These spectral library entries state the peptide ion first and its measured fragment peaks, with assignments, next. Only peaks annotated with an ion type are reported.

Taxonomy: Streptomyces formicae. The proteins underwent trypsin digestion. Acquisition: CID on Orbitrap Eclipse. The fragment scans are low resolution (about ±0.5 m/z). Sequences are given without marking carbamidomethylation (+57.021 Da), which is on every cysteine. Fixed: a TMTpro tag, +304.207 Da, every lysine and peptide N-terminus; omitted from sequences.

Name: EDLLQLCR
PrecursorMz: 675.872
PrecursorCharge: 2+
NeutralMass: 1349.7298
mzs: [318.20, 434.30, 549.28, 558.34, 644.42, 662.24, 666.81, 689.44, 775.51, 802.51, 803.56, 903.52, 917.50, 1016.58, 1176.68, 1177.58]
intensities: [1027, 1721, 9999, 1125, 1746, 4168, 4786, 2850, 2630, 9408, 1890, 3295, 2045, 2550, 1672, 1288]
label: ["y2-NH3", "b1", "b2", "y4-H2O", "b3-H2O", "b3", "precursor-H2O++", "y5", "b4", "y6", "y6 iso1", "b5", "y7", "b6", "b7", "b7 iso1"]
Certainty: confident

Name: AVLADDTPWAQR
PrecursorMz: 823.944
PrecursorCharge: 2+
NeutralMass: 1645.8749
mzs: [376.24, 475.35, 476.30, 588.38, 657.36, 659.56, 660.44, 741.49, 758.42, 774.44, 873.54, 889.53, 1059.42, 1172.58, 1271.58]
intensities: [2583, 2580, 600, 1930, 1306, 1578, 776, 732, 9999, 4687, 2927, 6723, 1088, 832, 735]
label: ["b1", "b2", "b2 iso1", "b3", "y5", "b4", "b4 iso1", "y6-NH3", "y6", "b5", "y7", "b6", "y9", "y10", "y11"]
Certainty: confident

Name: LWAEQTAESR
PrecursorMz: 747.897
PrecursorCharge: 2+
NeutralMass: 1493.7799
mzs: [262.13, 390.24, 418.30, 563.30, 604.39, 674.37, 675.31, 691.35, 739.06, 804.40, 820.41, 821.44, 891.45, 904.53, 932.49, 1033.60, 1060.49, 1077.52, 1078.58, 1104.55, 1233.67, 1234.71, 1320.73, 1321.75]
intensities: [1520, 1454, 4392, 589, 2678, 3647, 2113, 3152, 5312, 2164, 1114, 597, 2746, 675, 1143, 1262, 605, 9999, 1274, 1459, 6356, 768, 1060, 817]
label: ["y2", "a1", "b1", "y5", "b2", "y6-NH3", "y6-NH3 iso1", "y6", "precursor-H2O++", "b4", "y7", "y7 iso1", "y8", "a5", "b5", "b6", "y9-NH3", "y9", "y9 iso1", "b7", "b8", "b8 iso1", "b9", "b9 iso1"]
Certainty: confident